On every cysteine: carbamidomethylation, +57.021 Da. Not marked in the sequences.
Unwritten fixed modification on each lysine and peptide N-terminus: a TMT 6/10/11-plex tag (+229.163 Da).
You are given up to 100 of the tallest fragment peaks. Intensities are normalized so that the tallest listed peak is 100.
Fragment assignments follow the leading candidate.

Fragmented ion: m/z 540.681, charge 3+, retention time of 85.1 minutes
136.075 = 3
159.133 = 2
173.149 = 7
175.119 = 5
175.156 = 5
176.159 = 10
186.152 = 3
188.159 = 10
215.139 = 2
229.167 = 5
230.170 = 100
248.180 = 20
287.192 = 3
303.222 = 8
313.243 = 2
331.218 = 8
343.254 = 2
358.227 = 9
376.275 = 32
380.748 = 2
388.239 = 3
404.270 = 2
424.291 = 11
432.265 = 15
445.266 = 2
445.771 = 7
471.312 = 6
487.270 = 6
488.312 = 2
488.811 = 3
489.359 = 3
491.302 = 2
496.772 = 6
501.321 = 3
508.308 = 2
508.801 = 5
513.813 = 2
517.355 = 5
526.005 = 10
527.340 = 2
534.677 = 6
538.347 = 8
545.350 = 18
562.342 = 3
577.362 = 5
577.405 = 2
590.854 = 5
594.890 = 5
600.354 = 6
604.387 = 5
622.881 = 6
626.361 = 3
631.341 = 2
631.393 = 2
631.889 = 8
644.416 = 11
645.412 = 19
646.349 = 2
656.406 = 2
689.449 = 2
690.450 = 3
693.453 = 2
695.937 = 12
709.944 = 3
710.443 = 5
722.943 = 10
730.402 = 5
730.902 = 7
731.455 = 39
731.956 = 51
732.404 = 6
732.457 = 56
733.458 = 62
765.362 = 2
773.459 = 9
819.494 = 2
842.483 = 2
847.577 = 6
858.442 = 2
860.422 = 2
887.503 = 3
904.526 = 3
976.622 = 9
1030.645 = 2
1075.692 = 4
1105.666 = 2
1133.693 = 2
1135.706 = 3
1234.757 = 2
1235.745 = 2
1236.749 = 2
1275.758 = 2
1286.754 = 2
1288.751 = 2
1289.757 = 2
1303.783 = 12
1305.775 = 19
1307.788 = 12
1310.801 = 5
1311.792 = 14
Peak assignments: cleaved tag (230.17), a(1) (303.22), b(1) (331.22), y(1) (376.28), a(2) (404.27), y(3)(2+) (424.29), b(2) (432.27), y(4)(2+) (488.81), a(3) (517.36), b(3)-18 (527.34), p-18(3+) (534.68), y(5)(2+) (538.35), b(3) (545.35), y(6)(2+) (594.89), b(7)(2+) (622.88), b(4) (644.42), y(7)(2+) (645.41), b(5) (773.46), y(3) (847.58), b(6) (887.50), y(4) (976.62), y(5) (1075.69)
Candidate: TTLVENKK, probability 99%
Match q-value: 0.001
From protein: Large ribosomal subunit protein eL8 (RPL7A, P62424)
Residues: 144-151
Specificity: one end was not made by the enzyme
Residues whose order the peaks leave open: none

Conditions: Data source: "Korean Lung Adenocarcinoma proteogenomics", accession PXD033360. The sample originates from Homo sapiens. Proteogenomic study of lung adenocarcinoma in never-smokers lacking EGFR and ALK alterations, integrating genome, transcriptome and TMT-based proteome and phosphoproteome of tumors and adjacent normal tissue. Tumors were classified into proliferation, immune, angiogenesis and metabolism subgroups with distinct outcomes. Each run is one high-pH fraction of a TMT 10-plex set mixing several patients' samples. The sample: material: lung tissue; clinical group: never-smoker lung adenocarcinoma without EGFR or ALK alteration; extract: tryptic peptides, high-pH reversed-phase fraction, global proteome; fraction: 12. Digestion: trypsin. Measured on Q Exactive (HCD).